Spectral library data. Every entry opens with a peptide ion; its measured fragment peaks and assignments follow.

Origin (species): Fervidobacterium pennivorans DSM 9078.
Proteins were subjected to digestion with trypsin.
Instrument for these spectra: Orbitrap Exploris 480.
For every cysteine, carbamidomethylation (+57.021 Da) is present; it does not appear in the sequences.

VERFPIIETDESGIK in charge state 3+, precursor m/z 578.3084
120.0806;33.7 = F immonium
129.1020;77.5 = y1-18
130.0862;16.9 = y1-17
136.0754;16.8
145.0970;19.2
147.1126;37.2 = y1
173.0918;19.4
175.1185;10.7
183.1489;17.8
185.1646;42.7
186.1234;13.0
201.1238;7.8 = a2
204.1340;38.2
211.1436;11.7
213.1599;13.2
223.1550;29.6
226.5613;22.3
251.1497;31.9
260.1968;13.3 = y2
301.1788;17.8
315.1732;30.1 = b5^2+
317.2174;9.9 = y3
319.1604;22.8
329.1993;24.8
339.2396;9.8
357.7170;16.0
385.2148;10.4 = b3
404.2498;10.8 = y4
447.2562;23.3
454.2655;18.3
529.2980;8.7
532.2870;24.7 = b4
560.3402;15.8
639.3830;11.0
648.3193;14.6 = y6
657.3918;100.0
671.3134;11.7
698.8780;13.7
714.4116;46.0
730.8814;7.4
731.3844;9.4
742.4233;55.5 = b6
748.4136;11.4
749.3662;30.9 = y7
756.4499;8.7
759.9094;7.9
760.4121;14.1
763.3558;22.4
784.3980;20.1
817.4337;7.7
827.5161;7.7 = a7
855.5092;11.6 = b7
860.3994;12.7 = y8-18
861.4622;32.7
876.4412;9.0
878.4086;32.7 = y8
897.4802;14.3
906.5271;28.3
947.5137;13.0
975.5072;93.0
991.4894;17.7 = y9
1019.6122;11.9
1046.5819;21.3
1074.5752;12.1
Estimated confidence: firm, 99%

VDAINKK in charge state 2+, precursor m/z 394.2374
120.0805;4.9
129.1020;31.0 = y1-18
130.0860;5.5 = y1-17
136.0754;3.4
142.0868;1.6
143.1178;5.2
147.1126;9.4 = y1
157.1334;9.9 = internal AI-28
159.0764;4.4
169.0969;20.7
173.1289;1.6
175.1187;2.8
185.1281;7.4 = internal AI
187.0746;5.5
187.1074;37.9 = a2
197.1287;2.4
198.1247;1.7
209.0920;4.4
215.1023;45.0 = b2
216.1352;1.9
225.1347;3.0
226.1182;19.1
226.5527;7.1
228.1341;5.4 = internal IN
243.1449;31.2 = internal NK
257.1973;3.5 = y2-18
261.1559;1.9
272.1607;1.4
275.2075;16.9 = y2
281.1239;2.1
286.1395;9.0 = b3
287.1887;10.8 = y5^2+
295.1387;4.1
299.1708;4.7 = internal AIN
300.1540;7.4 = internal DAI
335.6976;1.5 = y6-18^2+
336.1931;1.7 = y6-17^2+
339.2007;3.6
344.7024;10.7 = y6^2+
353.2186;2.4
354.2135;2.1
356.2287;2.4 = internal INK
367.1977;1.5
371.2355;2.5
372.2231;8.8 = y3-17
385.2337;2.2 = precursor-18^2+
389.2500;32.4 = y3
414.1984;4.7 = internal DAIN
427.2659;1.8 = internal AINK
445.2743;2.4
485.3074;1.9 = y4-17
502.3339;18.5 = y4
525.2662;2.6
538.3326;1.8
555.3615;1.7
556.3505;3.7
560.3026;2.9
573.3707;53.9 = y5
603.3087;1.8
653.3627;2.9
659.3693;1.8
670.3849;6.8 = y6-18
671.3743;9.0 = y6-17
688.3975;100.0 = y6
Estimated confidence: firm, 99%

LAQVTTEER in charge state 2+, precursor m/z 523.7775
122.0717;3.4
129.1024;9.7
138.0661;3.0
157.1334;39.5 = a2
158.0931;6.3 = y1-17
166.0610;12.4
166.0981;3.2
167.0926;23.2
175.1193;32.0 = y1
178.0616;3.3
182.1290;5.0
183.0768;4.9
183.1123;8.7
185.1286;25.1 = b2
193.1084;4.4
195.0876;30.9
200.1029;15.9 = internal AQ
200.1391;14.2
202.1544;3.1
204.0766;4.2
210.1241;4.5
211.1192;13.4
221.1026;9.4
222.0872;20.2
226.5518;26.4
228.1372;3.2
239.1139;92.8
249.0996;3.5
257.1608;5.4
258.1099;3.1
267.1090;10.3
274.1873;32.7
287.1347;3.2 = y2-17
304.1619;22.2 = y2
312.1573;2.9
313.1879;23.1 = b3
318.1542;3.7 = y5^2+
350.1473;5.3
368.1559;28.2
384.2620;3.2
405.1854;5.0
422.7118;30.8 = y7-18^2+
433.2037;10.0 = y3
472.7340;21.6
483.7251;3.9
516.2334;3.4
531.2885;20.7
534.2514;20.9 = y4
591.2646;3.0
635.2985;84.4 = y5
643.2817;3.2
678.3569;61.2
716.3599;2.9 = y6-18
734.3665;68.5 = y6
789.3951;9.9
790.3843;6.6
807.3989;100.0
809.3919;9.9
844.4172;4.4 = y7-18
845.4004;18.9 = y7-17
862.4270;40.9 = y7
898.4244;2.9
916.4498;3.4
933.4648;27.9 = y8
Estimated confidence: firm, 99%

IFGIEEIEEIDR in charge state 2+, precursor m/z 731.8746
120.0807;71.1 = F immonium
129.0656;7.2
129.1021;41.5
130.0865;6.0
136.0757;17.7
143.1178;16.7 = internal GI-28
147.1127;13.7
159.0921;5.4
171.1125;8.3 = internal GI
173.1281;5.0
175.1189;39.6 = y1
185.1650;4.2
197.1282;12.7
199.1803;9.2
201.1239;5.1
205.0972;9.1 = internal FG
213.1598;4.9
215.1389;44.9 = internal IE-28
217.1332;25.2
226.1182;6.7
226.5392;9.9
226.5714;5.4
233.1647;65.8 = a2
240.1340;5.8
243.1332;12.2 = internal IE
245.1275;7.4
260.1967;5.1
261.1596;41.9 = b2
279.1338;8.3
290.1458;4.3 = y2
302.1508;4.9
318.1810;51.7 = b3
359.2647;5.0
372.1779;6.4 = internal IEE
374.2440;16.9
403.2710;5.9
429.1979;5.9 = internal GIEE
447.2259;4.6 = internal FGIE
473.3119;7.4
475.2411;5.3
532.2701;11.8 = y4
604.2825;5.8
661.3139;23.0 = y5
684.3306;5.2
703.3477;5.7
704.3521;6.8
774.3939;40.3 = y6
788.3990;5.6
875.4165;5.7
885.4274;8.0 = y7-18
903.4391;47.2 = y7
906.4224;4.9
973.4969;5.1
974.4867;4.9
1014.4767;11.8 = y8-18
1031.5317;4.7
1032.4846;90.3 = y8
1101.5162;12.3
1145.5674;16.0 = y9
1202.5897;100.0 = y10
1216.6106;5.1
1217.6073;10.9
1349.6542;17.2 = y11
1366.6426;4.3
Estimated confidence: firm, 99%